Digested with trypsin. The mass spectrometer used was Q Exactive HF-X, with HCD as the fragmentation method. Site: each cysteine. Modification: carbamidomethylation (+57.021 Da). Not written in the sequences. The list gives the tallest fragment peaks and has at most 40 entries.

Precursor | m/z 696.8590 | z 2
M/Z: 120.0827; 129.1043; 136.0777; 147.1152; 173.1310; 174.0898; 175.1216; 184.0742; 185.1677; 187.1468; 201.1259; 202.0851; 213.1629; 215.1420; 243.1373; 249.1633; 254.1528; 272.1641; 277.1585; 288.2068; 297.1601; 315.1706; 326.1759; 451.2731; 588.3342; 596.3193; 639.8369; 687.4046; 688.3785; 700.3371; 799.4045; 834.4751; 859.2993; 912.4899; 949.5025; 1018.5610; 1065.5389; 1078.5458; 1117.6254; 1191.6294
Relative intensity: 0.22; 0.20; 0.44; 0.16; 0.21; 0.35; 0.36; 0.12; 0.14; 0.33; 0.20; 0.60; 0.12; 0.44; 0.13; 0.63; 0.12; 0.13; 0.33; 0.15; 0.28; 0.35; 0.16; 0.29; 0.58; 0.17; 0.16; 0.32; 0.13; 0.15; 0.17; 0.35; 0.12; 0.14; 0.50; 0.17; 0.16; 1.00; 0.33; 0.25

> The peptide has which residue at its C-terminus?
It is arginine (R).

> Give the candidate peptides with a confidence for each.
- NSIEDFVHYIR (prob. 99%)

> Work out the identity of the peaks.
m/z 1078.5458: y8
m/z 249.1633: int. YI-CO
m/z 202.0851: b2
m/z 588.3342: y4
m/z 949.5025: y7
m/z 136.0777: imm Y
m/z 215.1420: int. IE-CO
m/z 175.1216: y1
m/z 834.4751: y6
m/z 315.1706: b3
m/z 174.0898: a2
m/z 277.1585: int. YI
m/z 687.4046: y5
m/z 451.2731: y3
m/z 297.1601: b3-H2O
m/z 1191.6294: y9
m/z 120.0827: imm F
m/z 173.1310: int. SI-CO
m/z 201.1259: int. SI
m/z 596.3193: y9++
m/z 639.8369: y10++
m/z 288.2068: y2
m/z 243.1373: int. IE
m/z 184.0742: b2-H2O

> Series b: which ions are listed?
b2 and b3.

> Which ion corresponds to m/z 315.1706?
m/z 315.1706 is assigned as b3, that is, the first 3 residues (NSI), charge 1+.